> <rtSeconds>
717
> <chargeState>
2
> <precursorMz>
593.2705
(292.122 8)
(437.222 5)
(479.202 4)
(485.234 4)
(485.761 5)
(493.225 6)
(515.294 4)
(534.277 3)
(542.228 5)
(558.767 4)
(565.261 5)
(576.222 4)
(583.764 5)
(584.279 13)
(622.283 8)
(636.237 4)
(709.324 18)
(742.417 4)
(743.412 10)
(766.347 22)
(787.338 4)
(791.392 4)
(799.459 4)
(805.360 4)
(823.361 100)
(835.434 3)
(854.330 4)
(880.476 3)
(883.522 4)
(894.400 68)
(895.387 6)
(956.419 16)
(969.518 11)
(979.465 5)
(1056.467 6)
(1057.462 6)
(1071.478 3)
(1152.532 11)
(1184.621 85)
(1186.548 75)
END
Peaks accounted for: 292.122: b3; 437.222: y3; 565.261: y5; 622.283: y6; 709.324: y7; 766.347: y8; 805.360: y9-18; 823.361: y9; 894.400: y10; 1057.462: y11
Rank 1: GAYAGGSGGAFDR, probability 90%
Monoisotopic mass: 1184.5210 Da
Precursor error: +4.5 ppm
Intensity explained: 44%
Bonds covered: 8 of 12
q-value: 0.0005
Organism: Periconia digitata
Precursor neutral mass: 1184.526 Da
Order not fixed by the main ion series: G1-A2, G9-A10, F11-R13

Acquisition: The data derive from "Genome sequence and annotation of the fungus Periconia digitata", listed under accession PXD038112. The sample was obtained from Periconia digitata. Experimental condition: strain: Y3 (CNCM I-4278); material: mycelium. Cleavage enzyme: trypsin. The peptides were measured on timsTOF Pro.